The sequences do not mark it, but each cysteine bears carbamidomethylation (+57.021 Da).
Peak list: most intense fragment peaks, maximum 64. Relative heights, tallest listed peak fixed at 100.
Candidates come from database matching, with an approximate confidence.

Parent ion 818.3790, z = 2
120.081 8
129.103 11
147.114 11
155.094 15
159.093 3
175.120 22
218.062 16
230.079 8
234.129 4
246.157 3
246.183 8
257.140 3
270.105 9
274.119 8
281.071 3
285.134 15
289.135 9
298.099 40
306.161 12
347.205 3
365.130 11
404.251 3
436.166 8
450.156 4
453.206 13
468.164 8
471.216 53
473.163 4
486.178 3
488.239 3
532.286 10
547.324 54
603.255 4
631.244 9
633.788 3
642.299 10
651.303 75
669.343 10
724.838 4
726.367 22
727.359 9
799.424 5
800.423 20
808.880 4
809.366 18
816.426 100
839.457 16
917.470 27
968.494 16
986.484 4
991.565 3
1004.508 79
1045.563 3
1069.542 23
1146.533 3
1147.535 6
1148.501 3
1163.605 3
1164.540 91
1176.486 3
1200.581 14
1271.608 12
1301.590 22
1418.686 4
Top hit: GCFAMTELGHGSNVR
Match probability: 0.99
Mods: only the fixed ones
Calculated monoisotopic mass: 1634.7293 Da
Precursor error: +8.6 ppm
Matched intensity: 21%
Cleavages seen: 10 of 14
Order not shown by the fragments: G1-C2, G11-V14
Peak assignments: immonium F 120.081; y(1) 175.120; b(2) 218.062; b(3) 365.130; b(4) 436.166; y(5) 532.286; y(6) 669.343; y(7) 726.367; parent-H2O++ 809.366; y(8) 839.457; y(9) 968.494; y(10) 1069.542; y(11) 1200.581; y(12) 1271.608; y(13) 1418.686
Likely interfering peptide: WFHCSTPGDSLTAR [z=2] - y(2) 246.157; y(3) 347.205; b(3) 471.216; y(5) 547.324; b(4) 631.244; y(8) 816.426; y(9) 917.470; y(10) 1004.508; y(11) 1164.540; y(12) 1301.590

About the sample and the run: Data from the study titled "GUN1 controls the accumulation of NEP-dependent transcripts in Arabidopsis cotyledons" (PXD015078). In terms of species, the sample is from Arabidopsis thaliana. Conditions of this sample: strain: Col-0; genotype: wild type; material: seedlings (cotyledons); treatment: lincomycin; time: 6 days after sowing; extract: soluble protein fraction. Digestion enzyme: trypsin. Mass spectrometer used: Q Exactive.